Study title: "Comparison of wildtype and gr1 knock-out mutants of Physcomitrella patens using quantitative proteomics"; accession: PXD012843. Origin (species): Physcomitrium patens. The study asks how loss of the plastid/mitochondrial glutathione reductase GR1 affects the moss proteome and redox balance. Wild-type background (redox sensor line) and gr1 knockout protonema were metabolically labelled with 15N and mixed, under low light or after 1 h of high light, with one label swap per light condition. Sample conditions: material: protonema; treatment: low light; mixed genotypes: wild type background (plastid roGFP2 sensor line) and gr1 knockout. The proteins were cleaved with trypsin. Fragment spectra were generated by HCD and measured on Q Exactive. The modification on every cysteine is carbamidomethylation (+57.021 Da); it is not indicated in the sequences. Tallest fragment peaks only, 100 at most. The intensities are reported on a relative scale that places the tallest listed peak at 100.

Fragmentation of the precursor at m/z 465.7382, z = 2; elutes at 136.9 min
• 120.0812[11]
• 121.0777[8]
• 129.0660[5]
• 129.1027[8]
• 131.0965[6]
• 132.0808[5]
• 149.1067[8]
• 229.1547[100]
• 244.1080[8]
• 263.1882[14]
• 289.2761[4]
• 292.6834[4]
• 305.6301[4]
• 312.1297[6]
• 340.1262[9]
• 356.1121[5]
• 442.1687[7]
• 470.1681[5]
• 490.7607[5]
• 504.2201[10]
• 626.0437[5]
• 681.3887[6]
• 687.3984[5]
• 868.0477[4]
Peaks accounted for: 229.15 y2, 129.07 b2, 504.22 b5, 340.13 b4-NH3, 120.08 F immonium
Leading candidate: AGNNFPTPL - 65%; alternatively none of these - 35%